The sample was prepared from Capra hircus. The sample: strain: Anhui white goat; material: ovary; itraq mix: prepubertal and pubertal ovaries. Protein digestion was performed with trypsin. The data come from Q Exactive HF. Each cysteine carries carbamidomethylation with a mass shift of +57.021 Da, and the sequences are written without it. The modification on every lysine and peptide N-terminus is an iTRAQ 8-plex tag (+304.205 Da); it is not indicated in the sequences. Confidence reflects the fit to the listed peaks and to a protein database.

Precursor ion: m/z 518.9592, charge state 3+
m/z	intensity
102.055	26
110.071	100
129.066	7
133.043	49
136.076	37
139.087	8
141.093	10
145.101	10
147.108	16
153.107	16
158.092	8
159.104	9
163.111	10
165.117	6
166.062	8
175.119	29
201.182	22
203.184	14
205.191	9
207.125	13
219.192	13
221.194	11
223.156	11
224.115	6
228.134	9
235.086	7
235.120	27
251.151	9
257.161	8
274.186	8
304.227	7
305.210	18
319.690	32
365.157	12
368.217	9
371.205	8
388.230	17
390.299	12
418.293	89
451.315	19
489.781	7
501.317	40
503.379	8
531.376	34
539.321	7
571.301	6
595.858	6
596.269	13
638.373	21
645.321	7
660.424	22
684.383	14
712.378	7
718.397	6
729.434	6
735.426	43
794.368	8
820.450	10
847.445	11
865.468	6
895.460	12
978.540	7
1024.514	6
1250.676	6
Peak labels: 102.055 (E immonium), 110.071 (H immonium), 133.043 (C(cam) immonium), 158.092 (y1-NH3), 175.119 (y1), 207.125 (int(PH-CO)), 223.156 (int(HL-CO)), 228.134 (int(LN)), 235.120 (int(PH)), 251.151 (int(HL)), 257.161 (y2-NH3), 274.186 (y2), 305.210 (cleaved tag), 319.690 (y5++), 368.217 (y6++), 371.205 (y3-NH3), 388.230 (y3), 390.299 (a1), 418.293 (b1), 501.317 (y4), 503.379 (a2), 531.376 (b2), 638.373 (y5), 660.424 (b3), 718.397 (y6-NH3), 735.426 (y6), 820.450 (b4), 895.460 (y7), 1024.514 (y8)
ID: LLECPHLNVR
Assignment confidence: 99%
Molecular formula: C61[13C]7H115N20[15N]O18S; Calculated monoisotopic mass: 1553.8655 Da; Precursor mass error: -6.2 ppm; Backbone bonds with an ion: 9 of 9; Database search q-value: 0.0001; Observed mass: 1553.856 Da; Order taken from the database: none